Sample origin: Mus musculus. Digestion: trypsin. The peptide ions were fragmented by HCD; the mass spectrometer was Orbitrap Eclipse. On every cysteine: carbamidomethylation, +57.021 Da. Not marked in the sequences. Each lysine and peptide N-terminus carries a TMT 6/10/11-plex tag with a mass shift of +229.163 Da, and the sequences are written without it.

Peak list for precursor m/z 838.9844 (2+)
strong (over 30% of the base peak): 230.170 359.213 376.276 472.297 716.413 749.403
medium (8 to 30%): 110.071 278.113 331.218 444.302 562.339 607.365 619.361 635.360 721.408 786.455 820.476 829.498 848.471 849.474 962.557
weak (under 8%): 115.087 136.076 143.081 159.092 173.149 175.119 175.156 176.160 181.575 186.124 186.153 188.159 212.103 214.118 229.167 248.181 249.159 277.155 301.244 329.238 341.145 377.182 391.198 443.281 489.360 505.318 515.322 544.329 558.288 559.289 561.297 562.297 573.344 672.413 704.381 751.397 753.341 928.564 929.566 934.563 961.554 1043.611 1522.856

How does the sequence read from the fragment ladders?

Charge 2+ and m/z 838.9844 put the neutral mass of the precursor at 1675.954 Da.

y ladder from the C-terminus, baseline water + proton = 19.018:
y1 376.276: +357.258 = K(+229.16)
y2 505.318: +129.042 = E
y3 562.339: +57.021 = G
y4 619.361: +57.022 = G
y5 716.413: +97.052 = P
y6 829.498: +113.085 = L/I
y7 928.564: +99.066 = V
The whole peptide (MH+) lies 748.40 above the last y ion, matching an unread stretch

b series read N-terminus first; origin at a proton (1.007):
b1 359.213: +358.206 = E with the terminal +229.16
b2 472.297: +113.084 = L/I
b3 635.360: +163.063 = Y
b4 749.403: +114.043 = N
b5 848.471: +99.068 = V
b6 961.554: +113.083 = L/I

The assignment is ELYNVLPGGEK, and calculation gives its mass as 1675.955 Da. Note that the steps do not separate L from I.

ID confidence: 99%
Ion assignments: y_1 = 376.276, y_2 = 505.318, y_3 = 562.339, y_4 = 619.361, y_5 = 716.413, y_6 = 829.498, y_7 = 928.564, b_1 = 359.213, b_2 = 472.297, b_3 = 635.360, b_4 = 749.403, b_5 = 848.471, b_6 = 961.554, y_3-H2O = 544.329, a_1 = 331.218, a_2 = 444.302, a_3 = 607.365, a_4 = 721.408, a_5 = 820.476, int(NV-CO) = 186.124, int(PGG) = 212.103, int(NV) = 214.118, int(LY-CO) = 249.159, int(LY) = 277.155, int(YN) = 278.113, int(PGGE) = 341.145, int(YNV) = 377.182, int(LYN) = 391.198, Y immonium = 136.076, intact tag = 230.170, b_5 isotope = 849.474, y_7 isotope = 929.566